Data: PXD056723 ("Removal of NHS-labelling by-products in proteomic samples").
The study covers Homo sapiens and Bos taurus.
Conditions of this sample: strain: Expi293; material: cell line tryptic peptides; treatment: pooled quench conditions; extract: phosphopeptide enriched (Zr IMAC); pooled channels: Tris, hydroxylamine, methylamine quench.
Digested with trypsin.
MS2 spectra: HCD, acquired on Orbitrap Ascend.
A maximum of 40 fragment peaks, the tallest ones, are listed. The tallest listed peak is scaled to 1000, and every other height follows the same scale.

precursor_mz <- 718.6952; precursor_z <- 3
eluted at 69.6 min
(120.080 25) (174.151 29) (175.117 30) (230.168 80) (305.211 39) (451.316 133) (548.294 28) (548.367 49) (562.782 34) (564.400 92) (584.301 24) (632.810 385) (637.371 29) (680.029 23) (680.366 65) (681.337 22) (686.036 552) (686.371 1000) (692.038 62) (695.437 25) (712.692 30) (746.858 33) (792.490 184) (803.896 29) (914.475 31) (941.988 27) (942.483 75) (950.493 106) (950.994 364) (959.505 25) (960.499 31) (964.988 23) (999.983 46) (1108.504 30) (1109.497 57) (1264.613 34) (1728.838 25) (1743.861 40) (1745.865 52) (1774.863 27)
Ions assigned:
y1 +K[TMTpro]: 451.316
y2 +L: 564.400
y3 +M: 695.437
y4 +P: 792.490
y8: 1264.613
y8 2+: 632.810
y11 2+ +RGE: 803.896
b2 +[TMTpro]-QD: 548.294
b7 2+: 562.782
b10-H3PO4 2+: 681.337
b11-H3PO4 2+: 746.858
parent-H3PO4 3+: 686.036
parent-H2O 3+: 712.692
immonium F: 120.080
whole tag: 305.211
parent-H3PO4 3+ isotope: 686.371
Best candidate: [TMTpro]-QDRGEFSAS[Phospho]PMLK[TMTpro]
Confidence: 0.98
Modifications: a TMTpro tag on the N-terminus, phosphorylation on S9 and a TMTpro tag on K13; Calculated monoisotopic mass: 2153.0837 Da; Intensity explained: 66%; Bond coverage: 7 of 12; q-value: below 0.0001; Source protein: Serine/arginine repetitive matrix protein 2 (SRRM2, Q9UQ35); Order not fixed by the main ion series: Q1-D2, R3-E5, F6-S7, A8-S9